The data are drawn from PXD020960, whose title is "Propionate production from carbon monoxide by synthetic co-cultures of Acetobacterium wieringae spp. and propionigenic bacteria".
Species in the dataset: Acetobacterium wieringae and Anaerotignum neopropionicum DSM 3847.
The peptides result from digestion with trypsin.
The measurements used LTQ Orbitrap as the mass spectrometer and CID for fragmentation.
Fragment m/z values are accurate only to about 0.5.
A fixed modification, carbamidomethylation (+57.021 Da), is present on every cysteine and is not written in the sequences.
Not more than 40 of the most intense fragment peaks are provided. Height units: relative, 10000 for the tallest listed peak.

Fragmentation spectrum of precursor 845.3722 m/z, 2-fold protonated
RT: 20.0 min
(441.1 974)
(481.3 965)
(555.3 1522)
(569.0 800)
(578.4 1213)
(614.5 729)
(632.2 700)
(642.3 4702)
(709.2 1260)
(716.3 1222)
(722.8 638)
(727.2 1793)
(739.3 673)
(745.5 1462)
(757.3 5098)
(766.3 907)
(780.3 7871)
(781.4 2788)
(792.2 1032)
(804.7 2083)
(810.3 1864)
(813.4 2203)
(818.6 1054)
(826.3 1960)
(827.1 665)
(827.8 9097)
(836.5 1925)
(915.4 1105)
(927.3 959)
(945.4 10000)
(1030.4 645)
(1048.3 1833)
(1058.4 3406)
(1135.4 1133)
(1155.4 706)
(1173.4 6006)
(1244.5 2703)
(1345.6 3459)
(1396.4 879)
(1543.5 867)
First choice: SASVTADLTSDSNM(ox)M(ox)K
Conf.: 99%
Theoretical neutral mass: 1688.7233 Da
Share of listed intensity explained: 63%
Protein match: Capsid protein (CLNEO_07230, A0A136WGA8)
Organism: Anaerotignum neopropionicum
Precursor neutral mass: 1688.730 Da
Fragment ions: 441.1 -> y3, 555.3 -> y4, 578.4 -> y10-H2O(2+), 632.2 -> b7, 642.3 -> y5, 722.8 -> y13(2+), 727.2 -> b8-H2O, 739.3 -> y6-H2O, 745.5 -> b8, 757.3 -> y6, 766.3 -> y14(2+), 826.3 -> y7-H2O, 836.5 -> precursor-H2O(2+), 915.4 -> b10-H2O, 927.3 -> y8-H2O, 945.4 -> y8, 1030.4 -> b11-H2O, 1048.3 -> b11, 1058.4 -> y9, 1135.4 -> b12, 1155.4 -> y10-H2O, 1173.4 -> y10, 1244.5 -> y11, 1345.6 -> y12, 1396.4 -> b14, 1543.5 -> b15